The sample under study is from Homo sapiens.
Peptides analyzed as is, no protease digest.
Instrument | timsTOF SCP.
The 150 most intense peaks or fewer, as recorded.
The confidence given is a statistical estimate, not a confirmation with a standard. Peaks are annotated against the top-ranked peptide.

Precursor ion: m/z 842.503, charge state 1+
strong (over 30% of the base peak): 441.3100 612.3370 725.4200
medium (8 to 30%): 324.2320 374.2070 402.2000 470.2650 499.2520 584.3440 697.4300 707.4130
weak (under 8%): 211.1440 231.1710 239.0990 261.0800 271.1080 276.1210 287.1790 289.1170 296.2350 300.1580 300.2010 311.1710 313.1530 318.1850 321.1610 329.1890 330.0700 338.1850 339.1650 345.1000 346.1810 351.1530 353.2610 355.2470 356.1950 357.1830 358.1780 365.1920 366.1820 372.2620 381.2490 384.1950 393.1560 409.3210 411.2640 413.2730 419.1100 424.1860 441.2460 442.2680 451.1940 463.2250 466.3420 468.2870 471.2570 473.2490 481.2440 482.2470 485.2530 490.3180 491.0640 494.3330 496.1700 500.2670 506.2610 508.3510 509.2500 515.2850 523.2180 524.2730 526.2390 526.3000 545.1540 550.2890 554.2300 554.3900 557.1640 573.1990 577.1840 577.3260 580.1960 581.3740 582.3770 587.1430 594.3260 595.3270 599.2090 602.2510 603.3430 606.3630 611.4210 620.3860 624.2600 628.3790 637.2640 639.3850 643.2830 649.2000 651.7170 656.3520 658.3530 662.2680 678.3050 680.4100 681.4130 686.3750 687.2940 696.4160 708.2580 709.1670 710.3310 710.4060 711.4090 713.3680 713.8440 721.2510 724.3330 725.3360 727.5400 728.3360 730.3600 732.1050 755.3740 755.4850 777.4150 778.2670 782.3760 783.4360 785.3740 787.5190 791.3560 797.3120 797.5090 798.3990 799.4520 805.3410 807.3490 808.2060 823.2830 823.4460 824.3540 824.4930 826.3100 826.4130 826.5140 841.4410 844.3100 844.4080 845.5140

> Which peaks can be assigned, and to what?
231.17: y2 | 441.31: y4 | 554.39: y5 | 611.42: y6 | 289.12: b4 | 402.20: b5 | 499.25: b6 | 612.34: b7 | 725.42: b8 | 271.11: b4-18 | 384.20: b5-18 | 481.24: b6-18 | 594.33: b7-18 | 707.41: b8-18 | 374.21: a5 | 471.26: a6 | 584.34: a7 | 697.43: a8 | 824.49: prec-18 | 211.14: int(LP) | 324.23: int(LPL) | 381.25: int(GLPL)

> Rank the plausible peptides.
SGSGLPLLV
Estimated confidence: fairly high, 85%
Not ruled out: GKESPLLV (very low, 15%)
More than one peptide fits the precursor and some of the fragments.

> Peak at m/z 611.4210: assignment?
mz=611.4210; ion=y6; description=the last 6 residues (GLPLLV), charge 1+

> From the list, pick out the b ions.
b4, b5, b6, b7 and b8.

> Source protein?
Bone morphogenetic protein receptor type-1A (BMPR1A, P36894), residues 218 to 226; the same sequence is also encoded elsewhere (other genes: 3).